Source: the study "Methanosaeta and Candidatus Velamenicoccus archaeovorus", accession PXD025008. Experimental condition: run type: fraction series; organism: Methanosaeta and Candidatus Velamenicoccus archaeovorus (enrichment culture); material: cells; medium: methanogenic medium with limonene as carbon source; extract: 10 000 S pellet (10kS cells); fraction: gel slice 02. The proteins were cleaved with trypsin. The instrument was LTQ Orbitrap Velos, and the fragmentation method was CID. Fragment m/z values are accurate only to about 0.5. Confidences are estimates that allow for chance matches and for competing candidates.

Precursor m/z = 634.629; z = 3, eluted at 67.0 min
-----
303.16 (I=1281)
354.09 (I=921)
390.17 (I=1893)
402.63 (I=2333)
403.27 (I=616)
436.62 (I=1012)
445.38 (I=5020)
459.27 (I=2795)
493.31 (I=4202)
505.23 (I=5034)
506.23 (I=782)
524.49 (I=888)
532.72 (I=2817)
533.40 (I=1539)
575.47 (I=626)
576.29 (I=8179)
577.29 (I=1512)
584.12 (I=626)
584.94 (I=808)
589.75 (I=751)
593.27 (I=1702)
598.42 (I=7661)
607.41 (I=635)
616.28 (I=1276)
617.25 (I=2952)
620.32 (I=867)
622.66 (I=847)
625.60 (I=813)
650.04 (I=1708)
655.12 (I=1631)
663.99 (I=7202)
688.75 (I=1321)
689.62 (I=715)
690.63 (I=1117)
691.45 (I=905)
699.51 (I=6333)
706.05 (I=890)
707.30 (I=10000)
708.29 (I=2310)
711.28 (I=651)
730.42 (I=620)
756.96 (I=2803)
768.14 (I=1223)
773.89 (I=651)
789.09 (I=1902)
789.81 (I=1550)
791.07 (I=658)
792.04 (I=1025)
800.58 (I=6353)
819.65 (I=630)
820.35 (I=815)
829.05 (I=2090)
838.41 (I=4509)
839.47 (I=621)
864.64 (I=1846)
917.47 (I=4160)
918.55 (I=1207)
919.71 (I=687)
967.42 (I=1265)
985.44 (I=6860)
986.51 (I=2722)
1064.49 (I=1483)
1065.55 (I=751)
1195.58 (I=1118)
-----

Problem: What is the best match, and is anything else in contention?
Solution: KMDAFNPIFMMADSGAR (prob. 99%)

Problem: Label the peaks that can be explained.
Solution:
  303.16 y3
  390.17 y4
  505.23 y5
  576.29 y6
  838.41 y8
  985.44 y9
  493.31 y9++
  593.27 b5
  402.63 b7++
  917.47 b8
  459.27 b8++
  1064.49 b9
  532.72 b9++
  663.99 b11++
  699.51 b12++
  756.96 b13++
  800.58 b14++
  829.05 b15++
  864.64 b16++
  967.42 y9-H2O
  354.09 b6++ or y7++
  598.42 y11++ or b10++
  707.30 y7 or b6
  1195.58 y11 or b10
  506.23 y5 iso1
  577.29 y6 iso1
  839.47 y8 iso1
  918.55 b8 iso1
  986.51 y9 iso1
  1065.55 b9 iso1

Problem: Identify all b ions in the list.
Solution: b5, b7, b8, b9, b11, b12, b13, b14, b15 and b16.

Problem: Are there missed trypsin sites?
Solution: The enzyme failed to cut after K1, giving a count of 1.

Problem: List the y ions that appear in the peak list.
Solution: y3, y4, y5, y6, y8 and y9.